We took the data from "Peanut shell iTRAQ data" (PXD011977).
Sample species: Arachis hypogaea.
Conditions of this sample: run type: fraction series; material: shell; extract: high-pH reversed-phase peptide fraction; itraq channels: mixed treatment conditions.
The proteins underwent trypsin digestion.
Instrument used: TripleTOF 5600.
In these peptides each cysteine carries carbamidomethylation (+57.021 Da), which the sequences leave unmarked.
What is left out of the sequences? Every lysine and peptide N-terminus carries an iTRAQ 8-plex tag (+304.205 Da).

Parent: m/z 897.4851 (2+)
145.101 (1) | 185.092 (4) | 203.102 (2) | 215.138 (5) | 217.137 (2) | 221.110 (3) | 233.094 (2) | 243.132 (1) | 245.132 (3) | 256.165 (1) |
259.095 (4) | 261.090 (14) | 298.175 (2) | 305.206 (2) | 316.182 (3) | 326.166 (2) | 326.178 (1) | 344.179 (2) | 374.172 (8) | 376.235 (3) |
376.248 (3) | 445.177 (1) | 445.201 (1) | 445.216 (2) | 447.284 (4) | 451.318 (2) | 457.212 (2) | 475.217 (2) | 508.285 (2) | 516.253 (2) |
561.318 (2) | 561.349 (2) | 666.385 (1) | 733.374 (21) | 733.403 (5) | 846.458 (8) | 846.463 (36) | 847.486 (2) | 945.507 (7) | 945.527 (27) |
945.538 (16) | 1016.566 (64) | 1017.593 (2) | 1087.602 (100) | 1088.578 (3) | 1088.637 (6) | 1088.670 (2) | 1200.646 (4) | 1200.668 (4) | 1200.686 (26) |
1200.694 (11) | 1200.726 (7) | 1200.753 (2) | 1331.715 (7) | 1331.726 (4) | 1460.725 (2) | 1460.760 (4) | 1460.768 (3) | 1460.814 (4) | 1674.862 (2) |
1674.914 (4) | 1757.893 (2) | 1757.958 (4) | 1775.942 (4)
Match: AANGDIVAAIMELTT (99%)
Theoretical neutral mass: 1792.9548 Da | Share of listed intensity explained: 70% | Cleavages seen: 12 of 14 | Neutral mass: 1792.956 Da | Order not shown by the fragments: N3-D5
Peak annotations:
203.102 → y2-H2O
215.138 → internal LT
217.137 → internal IM-CO
221.110 → y2
233.094 → internal ME-CO
243.132 → internal EL
245.132 → internal IM
256.165 → internal AAI
261.090 → internal ME
316.182 → y3-H2O
344.179 → internal ELT
374.172 → internal IME
376.248 → b1
447.284 → b2
733.374 → b5
846.463 → b6
945.527 → b7
1016.566 → b8
1087.602 → b9
1200.686 → b10
1331.726 → b11
1460.768 → b12
1674.914 → b14